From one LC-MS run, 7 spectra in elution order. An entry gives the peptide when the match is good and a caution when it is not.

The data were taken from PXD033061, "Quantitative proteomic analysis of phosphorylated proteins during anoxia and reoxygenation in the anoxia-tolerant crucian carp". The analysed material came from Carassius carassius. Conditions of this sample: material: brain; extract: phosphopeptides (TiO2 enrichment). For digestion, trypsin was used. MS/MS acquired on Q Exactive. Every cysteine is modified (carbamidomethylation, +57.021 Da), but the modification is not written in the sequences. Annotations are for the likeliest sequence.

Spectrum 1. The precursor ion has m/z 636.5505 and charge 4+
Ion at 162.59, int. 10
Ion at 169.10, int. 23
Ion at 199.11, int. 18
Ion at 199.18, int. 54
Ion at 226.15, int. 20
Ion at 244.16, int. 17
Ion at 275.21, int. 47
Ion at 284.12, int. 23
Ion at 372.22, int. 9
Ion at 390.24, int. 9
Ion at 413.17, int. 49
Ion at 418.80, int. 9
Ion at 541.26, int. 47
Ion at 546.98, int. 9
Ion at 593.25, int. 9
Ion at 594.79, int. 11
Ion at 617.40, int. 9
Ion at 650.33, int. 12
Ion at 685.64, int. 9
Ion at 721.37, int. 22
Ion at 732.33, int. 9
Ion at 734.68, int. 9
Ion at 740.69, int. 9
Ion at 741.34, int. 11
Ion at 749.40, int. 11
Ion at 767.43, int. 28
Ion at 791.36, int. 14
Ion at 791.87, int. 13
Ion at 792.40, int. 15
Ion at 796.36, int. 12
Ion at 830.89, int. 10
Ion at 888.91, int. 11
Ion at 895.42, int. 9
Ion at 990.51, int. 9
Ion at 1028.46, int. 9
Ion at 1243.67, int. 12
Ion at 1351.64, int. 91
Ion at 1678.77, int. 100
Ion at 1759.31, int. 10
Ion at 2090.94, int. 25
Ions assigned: y2 +KK 275.21; y3 +D 390.24; y5 +VK 617.40; y8 +DEE 990.51; b7 767.43; y3-H2O 372.22; y10-H3PO4^2+ 594.79; y11-H3PO4 1351.64; y13-H3PO4^2+ 791.36; y14-H3PO4 1678.77; y18-H3PO4 2090.94; a2 199.18; PT internal 199.11; KP internal 226.15; PGE internal 284.12; PGEE internal 413.17
Assignment: LLKPGEEPTEYT(+79.97)DDEEVKDKK
Conf.: 85%
Alternatives: none

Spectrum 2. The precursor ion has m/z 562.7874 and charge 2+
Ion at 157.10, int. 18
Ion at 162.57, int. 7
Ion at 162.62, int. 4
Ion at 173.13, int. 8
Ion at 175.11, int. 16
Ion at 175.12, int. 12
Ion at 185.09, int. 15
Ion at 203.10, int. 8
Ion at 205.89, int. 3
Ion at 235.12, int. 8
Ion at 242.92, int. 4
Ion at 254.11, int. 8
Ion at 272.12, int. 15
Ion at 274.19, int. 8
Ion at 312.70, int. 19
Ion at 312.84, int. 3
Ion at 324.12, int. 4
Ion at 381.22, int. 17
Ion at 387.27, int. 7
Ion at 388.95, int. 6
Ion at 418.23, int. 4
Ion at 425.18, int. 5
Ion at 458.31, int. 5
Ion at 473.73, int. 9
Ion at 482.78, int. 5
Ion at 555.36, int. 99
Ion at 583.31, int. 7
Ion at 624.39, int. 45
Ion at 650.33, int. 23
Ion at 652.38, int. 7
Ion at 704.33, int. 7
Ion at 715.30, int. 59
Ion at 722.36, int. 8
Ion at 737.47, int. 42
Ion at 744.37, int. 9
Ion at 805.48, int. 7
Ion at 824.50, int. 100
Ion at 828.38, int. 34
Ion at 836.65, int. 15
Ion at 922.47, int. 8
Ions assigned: y1 +R 175.12; y2 +V 274.19; y3 +L 387.27; y4 +A 458.31; y5 +P 555.36; y6 +S(+79.97) 722.36; y7^2+ +I 418.23; y8 +S 922.47; b2 +TT 203.10; y6-H3PO4 624.39; y6-H3PO4^2+ 312.70; y7-H3PO4 737.47; y8-H3PO4 824.50; b2-H2O 185.09; b3-H2O 272.12; a2 175.11
Assignment: TTSIS(+79.97)PALVR
Conf.: 99%
Alternatives: none

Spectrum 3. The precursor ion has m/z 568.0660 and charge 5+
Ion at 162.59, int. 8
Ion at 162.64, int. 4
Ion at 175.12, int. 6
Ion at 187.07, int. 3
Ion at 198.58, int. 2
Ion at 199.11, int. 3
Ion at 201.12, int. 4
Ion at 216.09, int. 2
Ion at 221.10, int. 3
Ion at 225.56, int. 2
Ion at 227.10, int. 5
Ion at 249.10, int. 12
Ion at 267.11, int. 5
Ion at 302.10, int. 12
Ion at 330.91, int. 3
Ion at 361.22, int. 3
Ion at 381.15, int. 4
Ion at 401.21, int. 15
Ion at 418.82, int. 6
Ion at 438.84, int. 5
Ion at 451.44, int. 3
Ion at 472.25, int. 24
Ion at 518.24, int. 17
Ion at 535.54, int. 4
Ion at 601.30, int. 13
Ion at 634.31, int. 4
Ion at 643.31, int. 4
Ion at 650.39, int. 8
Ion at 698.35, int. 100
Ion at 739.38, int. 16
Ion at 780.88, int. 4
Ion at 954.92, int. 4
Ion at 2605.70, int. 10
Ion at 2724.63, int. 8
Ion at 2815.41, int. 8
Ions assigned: y1 +R 175.12; y3 +PE 401.21; y4 +A 472.25; y5 +E 601.30; y6 +P 698.35; b2 +EH 267.11; b3 +N 381.15; b11^2+ 643.31; b2-H2O 249.10; b11-H2O^2+ 634.31; GE internal 187.07; PE-CO internal 199.11; PE internal 227.10; GED internal 302.10
Assignment: EHNIKKDDGTFYEFGEDIPEAPER
Conf.: 90%
Alternatives: none

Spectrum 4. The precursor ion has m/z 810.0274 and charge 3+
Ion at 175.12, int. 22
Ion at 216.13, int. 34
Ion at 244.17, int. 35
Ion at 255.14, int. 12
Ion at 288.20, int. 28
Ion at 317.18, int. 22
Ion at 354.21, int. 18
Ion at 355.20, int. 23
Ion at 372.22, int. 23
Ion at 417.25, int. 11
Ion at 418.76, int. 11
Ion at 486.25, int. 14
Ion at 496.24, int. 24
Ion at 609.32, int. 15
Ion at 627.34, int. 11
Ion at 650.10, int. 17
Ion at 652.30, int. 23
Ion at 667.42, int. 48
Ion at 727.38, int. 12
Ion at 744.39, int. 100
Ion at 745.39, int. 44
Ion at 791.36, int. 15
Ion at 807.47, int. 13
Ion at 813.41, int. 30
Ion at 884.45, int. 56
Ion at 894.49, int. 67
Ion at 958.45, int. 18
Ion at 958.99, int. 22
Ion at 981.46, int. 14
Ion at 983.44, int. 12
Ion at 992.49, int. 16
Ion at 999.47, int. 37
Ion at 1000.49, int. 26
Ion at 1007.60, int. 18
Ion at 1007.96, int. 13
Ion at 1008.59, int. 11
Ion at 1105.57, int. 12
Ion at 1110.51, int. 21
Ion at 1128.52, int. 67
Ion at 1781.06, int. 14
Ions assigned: y1 +R 175.12; y2 +L 288.20; y3 +E 417.25; y6 +PTE 744.39; b2 +SK 216.13; b3 +T 317.18; y7-H3PO4 813.41; y8-H3PO4 884.45; y9-H3PO4 999.47; y10-H3PO4 1128.52
Assignment: SKTPPSNLS(+79.97)PIEDAS(+79.97)PTEELR
Conf.: 90%
Alternatives: SKTPPS(+79.97)NLSPIEDAS(+79.97)PTEELR [10%]
The fragments leave the site open.

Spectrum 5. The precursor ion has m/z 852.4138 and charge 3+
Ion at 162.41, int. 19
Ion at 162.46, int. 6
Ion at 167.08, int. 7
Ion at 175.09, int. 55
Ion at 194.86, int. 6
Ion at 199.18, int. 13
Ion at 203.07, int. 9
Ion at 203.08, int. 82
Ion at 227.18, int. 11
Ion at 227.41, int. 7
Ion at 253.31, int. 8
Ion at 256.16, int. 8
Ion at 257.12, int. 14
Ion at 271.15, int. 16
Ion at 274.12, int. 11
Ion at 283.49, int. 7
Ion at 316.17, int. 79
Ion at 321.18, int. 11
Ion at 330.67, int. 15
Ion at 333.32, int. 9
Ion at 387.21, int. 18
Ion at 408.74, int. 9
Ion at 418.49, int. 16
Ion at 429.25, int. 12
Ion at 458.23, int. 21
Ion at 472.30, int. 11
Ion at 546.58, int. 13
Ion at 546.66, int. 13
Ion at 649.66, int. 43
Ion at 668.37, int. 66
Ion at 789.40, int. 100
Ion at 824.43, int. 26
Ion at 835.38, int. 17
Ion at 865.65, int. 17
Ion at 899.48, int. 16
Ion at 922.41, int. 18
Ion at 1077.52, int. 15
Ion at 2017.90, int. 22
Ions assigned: y3 +SSK 321.18; y4 +H 458.23; y6 +PL 668.37; y7 +S(+79.97) 835.38; y8 +S 922.41; b2 +AM 203.08; b3 +L 316.17; b4 +L 429.25; y8-H3PO4 824.43; a2 175.09; LL-CO internal 199.18; LL internal 227.18; QQ internal 257.12
Assignment: AMLLAQQMTSGSSTLLSS(+79.97)PLHSSK
Conf.: 80%
Alternatives: AMLLAQQMTSGSSTLLS(+79.97)SPLHSSK [5%]
The fragments leave the site open.

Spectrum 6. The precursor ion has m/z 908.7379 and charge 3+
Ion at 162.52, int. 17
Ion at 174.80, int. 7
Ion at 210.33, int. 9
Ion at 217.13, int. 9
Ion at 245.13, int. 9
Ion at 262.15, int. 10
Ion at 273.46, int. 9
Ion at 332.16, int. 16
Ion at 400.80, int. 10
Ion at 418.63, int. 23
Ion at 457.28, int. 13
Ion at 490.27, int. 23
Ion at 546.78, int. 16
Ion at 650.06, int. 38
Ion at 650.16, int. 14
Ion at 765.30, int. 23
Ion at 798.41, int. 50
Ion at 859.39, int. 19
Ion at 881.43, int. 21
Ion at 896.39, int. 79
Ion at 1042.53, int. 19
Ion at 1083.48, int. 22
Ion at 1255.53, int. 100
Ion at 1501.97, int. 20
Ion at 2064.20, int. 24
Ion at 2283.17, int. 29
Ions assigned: y2 +SR 262.15; y4 +EV 490.27; y7 +YLD 881.43; y9 +SD 1083.48; y11 +GD 1255.53; b8 896.39; y2-NH3 245.13; b7-H2O 765.30; b8-H3PO4 798.41; b10-H3PO4 1042.53; PFS internal 332.16
Assignment: SRS(+79.97)VDSALPFSLEGDSDYLDEVSR
Conf.: 40%
Alternatives: SRSVDS(+79.97)ALPFSLEGDSDYLDEVSR [30%]; S(+79.97)RSVDSALPFSLEGDSDYLDEVSR [20%]
The fragments leave the site open.

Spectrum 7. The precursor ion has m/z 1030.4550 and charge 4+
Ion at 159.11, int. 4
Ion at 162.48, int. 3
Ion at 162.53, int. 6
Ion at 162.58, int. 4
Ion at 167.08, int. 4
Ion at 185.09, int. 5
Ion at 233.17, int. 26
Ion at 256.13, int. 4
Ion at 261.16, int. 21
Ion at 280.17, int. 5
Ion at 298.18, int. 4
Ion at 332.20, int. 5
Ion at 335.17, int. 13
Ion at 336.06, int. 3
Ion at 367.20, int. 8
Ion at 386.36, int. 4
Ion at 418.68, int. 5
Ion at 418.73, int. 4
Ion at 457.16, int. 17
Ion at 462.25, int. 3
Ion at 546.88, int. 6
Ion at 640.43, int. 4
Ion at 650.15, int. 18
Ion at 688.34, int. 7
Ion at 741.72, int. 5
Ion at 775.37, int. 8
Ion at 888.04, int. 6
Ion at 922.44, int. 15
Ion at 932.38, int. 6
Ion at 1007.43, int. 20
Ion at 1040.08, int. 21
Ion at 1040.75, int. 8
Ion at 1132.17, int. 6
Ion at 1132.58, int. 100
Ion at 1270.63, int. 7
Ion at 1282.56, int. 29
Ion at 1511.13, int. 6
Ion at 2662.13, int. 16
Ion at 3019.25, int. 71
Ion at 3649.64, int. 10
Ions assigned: y3 +WTR 462.25; y5 +PE 688.34; y6 +S 775.37; y7 +F 922.44; y9 +PL 1132.58; y20^3+ 888.04; y24^3+ 1040.08; b2 +FL 261.16; b3 +A 332.20; y20-H3PO4^2+ 1282.56; a2 233.17; PS-H2O internal 167.08; PS internal 185.09; APS internal 256.13; PSI-H2O internal 280.17; PSI internal 298.18; PEDD internal 457.16
Assignment: FLAPSISVSVPEDDPYHS(+79.97)DEEYYEHPLFSPEWTR
Conf.: 55%
Alternatives: FLAPSISVSVPEDDPYHSDEEYY(+79.97)EHPLFSPEWTR [5%]; FLAPSISVSVPEDDPYHSDEEY(+79.97)YEHPLFSPEWTR [5%]; FLAPSISVS(+79.97)VPEDDPYHSDEEYYEHPLFSPEWTR [5%]
The fragments leave the site open.